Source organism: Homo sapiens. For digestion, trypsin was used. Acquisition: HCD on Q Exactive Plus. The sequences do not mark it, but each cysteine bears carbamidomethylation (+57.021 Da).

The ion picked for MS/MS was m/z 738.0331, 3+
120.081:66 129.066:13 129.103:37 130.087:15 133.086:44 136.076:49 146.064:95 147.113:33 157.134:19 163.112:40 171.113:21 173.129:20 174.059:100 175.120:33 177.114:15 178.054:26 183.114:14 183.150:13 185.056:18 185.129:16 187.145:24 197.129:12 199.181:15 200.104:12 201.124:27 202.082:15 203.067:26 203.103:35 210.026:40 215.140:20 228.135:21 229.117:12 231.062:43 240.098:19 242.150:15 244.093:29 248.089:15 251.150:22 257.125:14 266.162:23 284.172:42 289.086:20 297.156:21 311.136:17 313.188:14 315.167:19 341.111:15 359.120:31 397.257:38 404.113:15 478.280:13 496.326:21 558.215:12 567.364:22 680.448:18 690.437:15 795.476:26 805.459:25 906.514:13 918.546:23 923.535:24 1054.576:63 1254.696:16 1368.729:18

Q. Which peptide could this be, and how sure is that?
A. (+42.01)-MDDQQALNSIMQDLAVLHK
Reliability: 99%

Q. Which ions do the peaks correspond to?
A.
  129.103 y1-H2O+
  130.087 y1-NH3+
  146.064 a1+
  147.113 y1+
  174.059 b1+
  266.162 y2-H2O+
  284.172 y2+
  289.086 b2+
  297.156 int(LNS-H2O)
  313.188 int(QAL)
  315.167 int(LNS)
  359.120 int(DDQ)
  397.257 y3+
  404.113 b3+
  496.326 y4+
  567.364 y5+
  680.448 y6+
  795.476 y7+
  906.514 y8-NH3+
  923.535 y8+
  1054.576 y9+
  1254.696 y11+
  1368.729 y12+

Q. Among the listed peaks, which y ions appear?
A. y1, y2, y3, y4, y5, y6, y7, y8, y9, y11 and y12.

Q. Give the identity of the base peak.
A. At m/z 174.059 the ion is b1+, which denotes the first residue (M), charge 1+.

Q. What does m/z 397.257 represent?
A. m/z 397.257 = y3+; the last 3 residues (LHK), charge 1+.

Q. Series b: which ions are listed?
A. b1, b2 and b3.